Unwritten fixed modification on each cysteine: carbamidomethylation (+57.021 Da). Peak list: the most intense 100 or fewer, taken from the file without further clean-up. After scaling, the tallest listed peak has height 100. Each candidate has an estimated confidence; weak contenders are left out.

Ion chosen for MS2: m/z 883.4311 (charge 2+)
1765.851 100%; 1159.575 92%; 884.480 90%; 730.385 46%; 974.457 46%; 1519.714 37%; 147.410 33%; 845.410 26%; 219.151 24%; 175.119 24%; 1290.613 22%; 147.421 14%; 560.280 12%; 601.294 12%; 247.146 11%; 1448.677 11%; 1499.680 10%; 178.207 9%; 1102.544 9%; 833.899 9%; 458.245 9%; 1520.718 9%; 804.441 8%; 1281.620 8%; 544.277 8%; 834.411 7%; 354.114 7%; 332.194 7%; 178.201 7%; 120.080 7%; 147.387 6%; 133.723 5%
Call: VFAGTMGKEDAVGNVDR, probability 99%
Formula: C74H120N22O26S
Intensity explained: 68%
Bond coverage: 11 of 16
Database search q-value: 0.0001
Protein's organism: Trichoplusia ni
Stretches of unproven order: G4-T5, A11-V12, G13-D16
Fragment annotation: 120.08 [immonium F], 175.12 [y1], 219.15 [a2], 247.15 [b2], 458.25 [b5-H2O], 560.28 [y5], 730.39 [y7], 833.90 [y16++], 845.41 [y8], 974.46 [y9], 1102.54 [y10], 1159.58 [y11], 1290.61 [y12], 1448.68 [y14], 1519.71 [y15], 1520.72 [y15 13C], 1765.85 [prec]

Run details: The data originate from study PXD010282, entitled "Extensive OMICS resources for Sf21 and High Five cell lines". The study covers Spodoptera frugiperda and Trichoplusia ni. Proteogenomic resource study building genome assemblies and gene predictions for the insect cell lines Sf21 (Spodoptera frugiperda) and High Five (Trichoplusia ni). Deep proteomes of each cell line were acquired to validate predicted genes; there is no experimental treatment. Experimental condition: strain: High Five; material: cells; extract: tryptic peptides, high pH reversed-phase prefractionated; method: MaxQuant Andromeda peak list, HCD FTMS. For digestion, trypsin was used. Peaks come from MaxQuant's processed lists, in which most multiply charged fragments are given as 1+.